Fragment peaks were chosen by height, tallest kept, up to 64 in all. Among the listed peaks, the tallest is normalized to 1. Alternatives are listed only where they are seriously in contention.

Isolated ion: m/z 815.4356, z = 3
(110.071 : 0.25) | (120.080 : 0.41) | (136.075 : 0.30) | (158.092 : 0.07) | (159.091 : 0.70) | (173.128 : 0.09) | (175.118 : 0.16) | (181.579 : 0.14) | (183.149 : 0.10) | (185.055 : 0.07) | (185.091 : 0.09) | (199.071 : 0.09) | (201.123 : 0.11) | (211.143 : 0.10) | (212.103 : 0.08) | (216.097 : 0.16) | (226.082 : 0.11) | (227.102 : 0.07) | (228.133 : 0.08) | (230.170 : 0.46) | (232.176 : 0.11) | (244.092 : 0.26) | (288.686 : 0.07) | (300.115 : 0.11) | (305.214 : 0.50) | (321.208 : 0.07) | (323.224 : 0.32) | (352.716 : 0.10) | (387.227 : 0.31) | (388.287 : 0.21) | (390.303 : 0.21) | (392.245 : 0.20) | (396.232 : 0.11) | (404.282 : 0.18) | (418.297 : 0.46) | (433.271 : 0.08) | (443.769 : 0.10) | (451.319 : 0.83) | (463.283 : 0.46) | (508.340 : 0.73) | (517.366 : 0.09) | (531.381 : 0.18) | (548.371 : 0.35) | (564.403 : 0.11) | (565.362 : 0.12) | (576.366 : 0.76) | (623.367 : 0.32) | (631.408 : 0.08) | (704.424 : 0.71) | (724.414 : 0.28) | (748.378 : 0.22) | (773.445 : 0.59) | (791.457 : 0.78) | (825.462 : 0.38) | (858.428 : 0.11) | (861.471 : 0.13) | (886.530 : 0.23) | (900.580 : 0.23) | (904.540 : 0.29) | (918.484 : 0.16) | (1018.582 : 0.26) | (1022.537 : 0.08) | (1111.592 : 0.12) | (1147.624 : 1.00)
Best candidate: [TMTpro]-SALQSINEWASQTTDGK[TMTpro], very strong
Elemental formula: C93[13C]14H172N24[15N]4O36 | Theoretical neutral mass: 2443.2840 Da | Precursor mass error: +0.4 ppm | Intensity explained: 62% | Backbone bonds with an ion: 14 of 16 | Protein: Serpin H1 (Serpinh1, P19324) | Position in protein: 167-183 | Precursor neutral mass: 2443.285 Da | Order not shown by the fragments: A10-Q12
Ions assigned: 451.319 [y1]; 508.340 [y2]; 623.367 [y3]; 724.414 [y4]; 825.462 [y5]; 1111.592 [y8]; 392.245 [b1]; 463.283 [b2]; 576.366 [b3]; 704.424 [b4]; 791.457 [b5]; 904.540 [b6]; 1018.582 [b7]; 1147.624 [b8]; 1022.537 [y7-H2O]; 773.445 [b5-H2O]; 886.530 [b6-H2O]; 548.371 [a3]; 173.128 [internal SI-CO]; 201.123 [internal SI]; 216.097 [internal QS]; 226.082 [internal NE-H2O]; 228.133 [internal IN]; 244.092 [internal NE]; 159.091 [immonium W]; 305.214 [whole tag]

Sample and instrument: Sample from Mus musculus. Sample conditions: material: chondrocytes; extract: total protein (unenriched); fraction: 11. Digestion protease: trypsin. The peptides were measured on Orbitrap Fusion Lumos.